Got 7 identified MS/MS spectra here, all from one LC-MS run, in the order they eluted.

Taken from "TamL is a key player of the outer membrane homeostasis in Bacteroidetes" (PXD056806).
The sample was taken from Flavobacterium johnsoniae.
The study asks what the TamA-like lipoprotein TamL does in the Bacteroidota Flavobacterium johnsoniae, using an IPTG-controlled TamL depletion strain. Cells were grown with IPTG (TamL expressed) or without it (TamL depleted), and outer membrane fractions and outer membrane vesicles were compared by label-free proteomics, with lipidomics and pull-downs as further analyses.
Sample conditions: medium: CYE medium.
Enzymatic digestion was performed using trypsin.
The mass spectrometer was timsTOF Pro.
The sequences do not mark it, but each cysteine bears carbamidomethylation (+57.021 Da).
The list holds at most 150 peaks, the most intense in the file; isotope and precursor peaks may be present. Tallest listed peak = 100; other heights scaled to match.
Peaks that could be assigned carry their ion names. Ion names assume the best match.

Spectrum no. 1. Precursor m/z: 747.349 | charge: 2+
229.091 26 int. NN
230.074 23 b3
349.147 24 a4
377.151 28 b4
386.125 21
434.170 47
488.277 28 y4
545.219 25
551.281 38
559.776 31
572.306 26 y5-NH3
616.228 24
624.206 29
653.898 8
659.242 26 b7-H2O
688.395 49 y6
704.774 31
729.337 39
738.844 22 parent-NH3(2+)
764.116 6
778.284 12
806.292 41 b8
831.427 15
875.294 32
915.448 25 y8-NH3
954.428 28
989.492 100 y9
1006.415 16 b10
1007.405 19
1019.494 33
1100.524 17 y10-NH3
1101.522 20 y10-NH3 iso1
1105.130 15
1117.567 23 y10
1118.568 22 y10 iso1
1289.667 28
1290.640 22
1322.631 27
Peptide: GDGFQGDEVTNNIK (prob. 0.90)
Residues the ladder does not order: G1-G3, G6-E8, V9-T10, N11-K14

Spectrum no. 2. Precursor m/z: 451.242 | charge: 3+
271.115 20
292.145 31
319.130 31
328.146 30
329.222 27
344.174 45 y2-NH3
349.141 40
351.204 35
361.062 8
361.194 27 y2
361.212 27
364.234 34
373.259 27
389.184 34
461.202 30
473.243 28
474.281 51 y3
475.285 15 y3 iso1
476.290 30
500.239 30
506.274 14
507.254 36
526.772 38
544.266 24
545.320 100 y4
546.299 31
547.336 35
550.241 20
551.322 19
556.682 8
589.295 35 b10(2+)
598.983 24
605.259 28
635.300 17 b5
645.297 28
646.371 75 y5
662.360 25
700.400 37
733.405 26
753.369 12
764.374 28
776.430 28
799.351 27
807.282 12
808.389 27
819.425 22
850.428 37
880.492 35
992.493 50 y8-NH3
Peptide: KVDEYATALWR (prob. 0.98)
Residues the ladder does not order: K1-Y5

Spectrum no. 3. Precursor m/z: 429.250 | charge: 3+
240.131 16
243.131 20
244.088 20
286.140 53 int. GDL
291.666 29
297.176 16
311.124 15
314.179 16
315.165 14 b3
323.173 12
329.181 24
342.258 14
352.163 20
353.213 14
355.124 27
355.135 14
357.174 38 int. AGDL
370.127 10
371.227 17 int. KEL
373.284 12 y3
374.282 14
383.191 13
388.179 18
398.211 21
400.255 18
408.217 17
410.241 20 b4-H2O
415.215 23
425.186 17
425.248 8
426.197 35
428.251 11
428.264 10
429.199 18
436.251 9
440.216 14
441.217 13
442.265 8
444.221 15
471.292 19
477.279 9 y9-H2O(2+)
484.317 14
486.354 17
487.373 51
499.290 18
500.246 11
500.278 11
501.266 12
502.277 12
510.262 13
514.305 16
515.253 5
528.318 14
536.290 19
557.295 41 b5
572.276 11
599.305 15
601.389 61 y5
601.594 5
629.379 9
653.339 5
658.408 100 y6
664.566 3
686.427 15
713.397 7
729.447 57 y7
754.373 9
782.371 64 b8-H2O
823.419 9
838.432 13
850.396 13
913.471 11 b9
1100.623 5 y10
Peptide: GKELEAGDLILK (prob. 0.99)
Residues the ladder does not order: G1-K2, L4-E5, D8-L9, I10-K12

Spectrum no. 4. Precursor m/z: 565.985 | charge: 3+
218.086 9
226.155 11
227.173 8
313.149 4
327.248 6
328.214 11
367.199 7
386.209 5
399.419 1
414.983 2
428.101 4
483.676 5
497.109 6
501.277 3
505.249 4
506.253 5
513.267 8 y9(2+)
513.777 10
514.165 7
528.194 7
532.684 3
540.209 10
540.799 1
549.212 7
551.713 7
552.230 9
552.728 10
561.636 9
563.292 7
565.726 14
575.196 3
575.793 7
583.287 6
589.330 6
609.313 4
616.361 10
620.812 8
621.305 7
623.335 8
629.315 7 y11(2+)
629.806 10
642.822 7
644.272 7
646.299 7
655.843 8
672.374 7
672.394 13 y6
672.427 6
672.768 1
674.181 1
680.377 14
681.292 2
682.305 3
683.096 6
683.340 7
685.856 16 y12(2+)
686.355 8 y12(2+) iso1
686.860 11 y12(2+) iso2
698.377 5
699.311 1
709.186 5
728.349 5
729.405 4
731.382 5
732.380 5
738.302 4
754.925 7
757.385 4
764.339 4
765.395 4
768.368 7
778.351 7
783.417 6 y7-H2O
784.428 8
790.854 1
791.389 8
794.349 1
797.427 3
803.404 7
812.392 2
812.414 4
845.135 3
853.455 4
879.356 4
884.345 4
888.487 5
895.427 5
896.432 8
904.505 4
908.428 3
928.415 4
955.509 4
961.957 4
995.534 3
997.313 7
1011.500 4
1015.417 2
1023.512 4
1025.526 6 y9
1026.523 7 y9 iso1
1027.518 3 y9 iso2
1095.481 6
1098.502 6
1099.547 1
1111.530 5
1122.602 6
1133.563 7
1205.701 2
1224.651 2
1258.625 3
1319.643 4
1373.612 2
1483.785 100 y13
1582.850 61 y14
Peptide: IVLLTMHSEPLTVDK (prob. 0.90)
Residues the ladder does not order: T5-M6, H7-E9, P10-K15

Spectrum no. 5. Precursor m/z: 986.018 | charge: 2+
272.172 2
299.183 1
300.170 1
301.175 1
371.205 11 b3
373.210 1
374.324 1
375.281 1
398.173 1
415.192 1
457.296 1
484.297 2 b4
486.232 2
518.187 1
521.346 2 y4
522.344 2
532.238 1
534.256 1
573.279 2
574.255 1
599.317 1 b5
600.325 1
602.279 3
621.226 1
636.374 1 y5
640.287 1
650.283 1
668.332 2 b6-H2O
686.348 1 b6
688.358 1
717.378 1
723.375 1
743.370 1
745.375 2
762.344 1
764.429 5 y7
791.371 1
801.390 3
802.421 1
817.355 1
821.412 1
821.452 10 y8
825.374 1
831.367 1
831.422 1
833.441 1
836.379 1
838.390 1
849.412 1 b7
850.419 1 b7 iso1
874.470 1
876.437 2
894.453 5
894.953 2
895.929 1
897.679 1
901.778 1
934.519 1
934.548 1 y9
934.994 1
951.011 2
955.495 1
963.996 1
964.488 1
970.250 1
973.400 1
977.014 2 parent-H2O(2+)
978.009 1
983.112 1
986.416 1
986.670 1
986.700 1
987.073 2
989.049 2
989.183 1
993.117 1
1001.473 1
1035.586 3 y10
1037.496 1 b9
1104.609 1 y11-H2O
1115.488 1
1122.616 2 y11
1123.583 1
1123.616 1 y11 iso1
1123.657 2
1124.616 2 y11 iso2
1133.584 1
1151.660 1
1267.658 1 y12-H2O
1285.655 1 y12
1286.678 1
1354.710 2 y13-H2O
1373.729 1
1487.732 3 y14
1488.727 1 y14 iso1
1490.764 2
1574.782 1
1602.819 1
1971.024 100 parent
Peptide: AIWIDSYSTIGGADFVKK (prob. 0.99)
Residues the ladder does not order: A1-W3, G12-A13, F15-K18

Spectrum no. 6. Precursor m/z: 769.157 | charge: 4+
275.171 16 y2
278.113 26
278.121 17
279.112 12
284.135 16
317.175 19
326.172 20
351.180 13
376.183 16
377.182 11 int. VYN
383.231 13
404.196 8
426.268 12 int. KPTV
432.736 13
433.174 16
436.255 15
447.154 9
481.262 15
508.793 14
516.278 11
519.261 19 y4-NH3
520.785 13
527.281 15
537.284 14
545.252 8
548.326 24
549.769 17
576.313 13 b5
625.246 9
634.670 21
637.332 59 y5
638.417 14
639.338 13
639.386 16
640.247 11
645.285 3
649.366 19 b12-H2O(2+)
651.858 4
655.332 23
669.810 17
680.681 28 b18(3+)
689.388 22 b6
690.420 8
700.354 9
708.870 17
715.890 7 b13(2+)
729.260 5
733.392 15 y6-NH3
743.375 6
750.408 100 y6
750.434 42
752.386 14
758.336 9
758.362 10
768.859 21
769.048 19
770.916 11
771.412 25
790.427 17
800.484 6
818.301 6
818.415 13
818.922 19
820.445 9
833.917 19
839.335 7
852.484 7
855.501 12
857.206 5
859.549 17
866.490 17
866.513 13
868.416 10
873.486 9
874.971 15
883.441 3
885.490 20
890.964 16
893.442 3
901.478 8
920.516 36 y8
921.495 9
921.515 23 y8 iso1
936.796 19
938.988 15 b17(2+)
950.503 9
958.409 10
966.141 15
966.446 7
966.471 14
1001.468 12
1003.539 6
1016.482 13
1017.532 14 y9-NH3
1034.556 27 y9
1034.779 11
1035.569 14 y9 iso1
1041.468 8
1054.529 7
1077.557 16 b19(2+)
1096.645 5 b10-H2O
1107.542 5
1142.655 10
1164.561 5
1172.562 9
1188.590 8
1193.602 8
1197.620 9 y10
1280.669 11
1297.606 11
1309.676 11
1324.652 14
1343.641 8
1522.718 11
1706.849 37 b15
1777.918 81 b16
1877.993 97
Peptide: KNYAVIKPTVNSDFEAVYNGILTNFQK (prob. 0.90)
Residues the ladder does not order: K1-V5, K7-D13, F14-E15, G20-I21, T23-F25, Q26-K27

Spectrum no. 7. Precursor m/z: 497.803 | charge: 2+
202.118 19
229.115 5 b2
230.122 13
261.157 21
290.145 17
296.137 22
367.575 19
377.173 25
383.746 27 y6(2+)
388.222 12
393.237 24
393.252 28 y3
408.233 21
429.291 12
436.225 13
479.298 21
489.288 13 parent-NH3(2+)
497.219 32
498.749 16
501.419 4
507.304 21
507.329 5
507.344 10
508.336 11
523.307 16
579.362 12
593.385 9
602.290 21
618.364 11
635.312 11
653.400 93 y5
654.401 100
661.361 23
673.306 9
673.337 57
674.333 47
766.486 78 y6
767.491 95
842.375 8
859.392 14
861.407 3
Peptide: DLLFLFVK (prob. 0.90)
Residues the ladder does not order: D1-L2, F4-L5, F6-K8